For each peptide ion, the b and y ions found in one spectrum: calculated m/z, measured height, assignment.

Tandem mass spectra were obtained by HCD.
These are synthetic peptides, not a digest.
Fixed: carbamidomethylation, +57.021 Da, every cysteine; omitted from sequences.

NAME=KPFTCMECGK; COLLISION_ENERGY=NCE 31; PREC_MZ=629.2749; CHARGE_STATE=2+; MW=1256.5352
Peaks
(147.113, 10%) "y1"
(204.134, 20%) "y2"
(226.155, 19%) "b2"
(364.165, 31%) "y3"
(373.223, 8%) "b3"
(474.271, 2%) "b4"
(493.208, 10%) "y4"
(556.222, 18%) "b9²⁺"
(565.227, 56%) "y9²⁺"
(624.248, 12%) "y5"
(765.342, 6%) "b6"
(784.279, 23%) "y6"
(885.326, 58%) "y7"
(894.385, 13%) "b7"
(1032.395, 57%) "y8"
(1054.416, 6%) "b8"
(1111.437, 12%) "b9"
(1129.448, 100%) "y9"

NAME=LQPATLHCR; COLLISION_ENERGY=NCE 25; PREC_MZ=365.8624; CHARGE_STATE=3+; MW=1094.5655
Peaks
(175.119, 4%) "y1"
(236.608, 5%) "y3²⁺"
(242.150, 22%) "b2"
(293.150, 3%) "y4²⁺"
(335.150, 9%) "y2"
(339.203, 1%) "b3"
(343.674, 13%) "y5²⁺"
(379.192, 16%) "y6²⁺"
(427.719, 100%) "y7²⁺"
(472.209, 29%) "y3"
(491.748, 1%) "y8²⁺"
(585.293, 15%) "y4"
(686.340, 42%) "y5"
(757.377, 26%) "y6"

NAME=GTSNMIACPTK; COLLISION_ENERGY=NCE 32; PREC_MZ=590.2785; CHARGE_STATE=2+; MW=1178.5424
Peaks
(147.113, 20%) "y1"
(159.076, 15%) "b2"
(248.160, 6%) "y2"
(345.213, 65%) "y3"
(360.151, 3%) "b4"
(491.192, 9%) "b5"
(505.244, 37%) "y4"
(576.281, 100%) "y5"
(604.276, 4%) "b6"
(689.365, 88%) "y6"
(820.406, 35%) "y7"
(934.448, 21%) "y8"
(1021.481, 22%) "y9"

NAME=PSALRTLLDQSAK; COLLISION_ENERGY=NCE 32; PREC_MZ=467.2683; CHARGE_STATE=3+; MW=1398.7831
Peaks
(147.113, 12%) "y1"
(185.092, 4%) "b2"
(218.150, 7%) "y2"
(256.129, 1%) "b3"
(263.161, 1%) "b5²⁺"
(305.182, 6%) "y3"
(313.685, 1%) "b6²⁺"
(370.227, 2%) "b7²⁺"
(426.769, 1%) "b8²⁺"
(433.241, 9%) "y4"
(484.282, 6%) "b9²⁺"
(516.296, 1%) "y9²⁺"
(525.314, 1%) "b5"
(548.267, 5%) "y5"
(572.838, 4%) "y10²⁺"
(591.828, 1%) "b11²⁺"
(608.356, 24%) "y11²⁺"
(626.362, 1%) "b6"
(627.346, 1%) "b12²⁺"
(651.872, 100%) "y12²⁺"
(661.352, 5%) "y6"
(739.446, 2%) "b7"
(774.436, 1%) "y7"
(852.530, 2%) "b8"
(875.483, 2%) "y8"
(967.557, 4%) "b9"
(1095.616, 1%) "b10"

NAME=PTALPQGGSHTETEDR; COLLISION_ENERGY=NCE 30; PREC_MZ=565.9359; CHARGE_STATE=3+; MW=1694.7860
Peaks
(175.119, 4%) "y1"
(199.108, 9%) "b2"
(270.145, 16%) "b3"
(290.146, 4%) "y2"
(383.229, 11%) "b4"
(444.196, 1%) "y7²⁺"
(473.741, 1%) "b10²⁺"
(516.223, 1%) "y9²⁺"
(520.236, 2%) "y4"
(524.265, 1%) "b11²⁺"
(544.734, 3%) "y10²⁺"
(588.786, 1%) "b12²⁺"
(608.763, 2%) "y11²⁺"
(649.279, 4%) "y5"
(657.289, 100%) "y12²⁺"
(713.831, 11%) "y13²⁺"
(749.350, 15%) "y14²⁺"
(750.326, 8%) "y6"
(799.874, 13%) "y15²⁺"
(887.385, 1%) "y7"
(974.417, 1%) "y8"
(1031.439, 1%) "y9"
(1088.460, 4%) "y10"
(1216.519, 1%) "y11"
(1313.572, 2%) "y12"

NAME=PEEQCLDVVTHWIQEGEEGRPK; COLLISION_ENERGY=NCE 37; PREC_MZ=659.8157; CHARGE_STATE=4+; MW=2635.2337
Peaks
(147.113, 24%) "y1"
(227.103, 80%) "b2"
(244.166, 57%) "y2"
(258.136, 7%) "y7³⁺"
(293.669, 8%) "y5²⁺"
(356.145, 54%) "b3"
(386.701, 11%) "y7²⁺"
(400.267, 7%) "y3"
(457.288, 84%) "y4"
(484.204, 67%) "b4"
(586.331, 98%) "y5"
(644.234, 53%) "b5"
(654.798, 40%) "b11²⁺"
(664.833, 11%) "y11²⁺"
(715.373, 40%) "y6"
(733.363, 32%) "y12²⁺"
(747.838, 25%) "b12²⁺"
(757.319, 14%) "b6"
(772.395, 100%) "y7"
(783.887, 20%) "y13²⁺"
(804.380, 10%) "b13²⁺"
(833.421, 19%) "y14²⁺"
(872.345, 64%) "b7"
(882.955, 6%) "y15²⁺"
(901.437, 56%) "y8"
(940.469, 19%) "y16²⁺"
(971.414, 12%) "b8"
(1029.496, 37%) "y9"
(1142.580, 36%) "y10"
(1308.589, 7%) "b11"
(1328.659, 32%) "y11"
(1465.718, 6%) "y12"

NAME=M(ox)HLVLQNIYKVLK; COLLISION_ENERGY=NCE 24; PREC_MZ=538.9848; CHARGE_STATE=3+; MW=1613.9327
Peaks
(147.113, 28%) "y1"
(260.197, 11%) "y2"
(285.102, 32%) "b2"
(305.673, 9%) "b5²⁺"
(325.715, 7%) "y5²⁺"
(359.265, 9%) "y3"
(369.702, 18%) "b6²⁺"
(382.257, 11%) "y6²⁺"
(398.186, 23%) "b3"
(426.723, 28%) "b7²⁺"
(439.279, 15%) "y7²⁺"
(483.266, 9%) "b8²⁺"
(487.360, 11%) "y4"
(497.254, 47%) "b4"
(503.308, 13%) "y8²⁺"
(559.850, 20%) "y9²⁺"
(609.384, 35%) "y10²⁺"
(610.338, 39%) "b5"
(628.845, 2%) "b10²⁺"
(650.424, 100%) "y5"
(665.926, 64%) "y11²⁺"
(678.379, 31%) "b11²⁺"
(734.921, 25%) "b12²⁺"
(738.397, 19%) "b6"
(763.508, 19%) "y6"
(852.440, 49%) "b7"
(877.551, 37%) "y7"
(965.524, 6%) "b8"
(1128.587, 3%) "b9"

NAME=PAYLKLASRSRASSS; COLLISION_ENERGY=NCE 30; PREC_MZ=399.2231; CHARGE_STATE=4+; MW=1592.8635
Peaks
(106.050, 5%) "y1"
(169.097, 24%) "b2"
(193.082, 2%) "y2"
(287.173, 1%) "b5²⁺"
(332.160, 39%) "b3"
(341.184, 2%) "y10³⁺"
(343.715, 3%) "b6²⁺"
(375.696, 1%) "y7²⁺"
(383.883, 3%) "y11³⁺"
(419.212, 7%) "y8²⁺"
(421.577, 4%) "y12³⁺"
(445.245, 8%) "b4"
(454.731, 73%) "y9²⁺"
(475.932, 12%) "y13³⁺"
(496.948, 1%) "b14³⁺"
(499.611, 27%) "y14³⁺"
(507.252, 1%) "y5"
(511.273, 100%) "y10²⁺"
(573.340, 2%) "b5"
(575.320, 39%) "y11²⁺"
(594.284, 1%) "y6"
(631.862, 36%) "y12²⁺"
(713.394, 5%) "y13²⁺"

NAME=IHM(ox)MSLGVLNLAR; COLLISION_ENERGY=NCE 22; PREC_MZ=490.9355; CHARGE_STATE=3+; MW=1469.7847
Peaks
(175.119, 3%) "y1"
(246.156, 12%) "y2"
(293.687, 44%) "y5²⁺"
(308.633, 4%) "b5²⁺"
(343.221, 4%) "y6²⁺"
(359.240, 20%) "y3"
(365.175, 4%) "b6²⁺"
(393.685, 19%) "b7²⁺"
(443.220, 26%) "b8²⁺"
(473.283, 99%) "y4"
(586.367, 100%) "y5"
(616.258, 31%) "b5"
(685.436, 6%) "y6"
(729.342, 21%) "b6"
(742.457, 66%) "y7"
(786.364, 66%) "b7"
(885.432, 69%) "b8"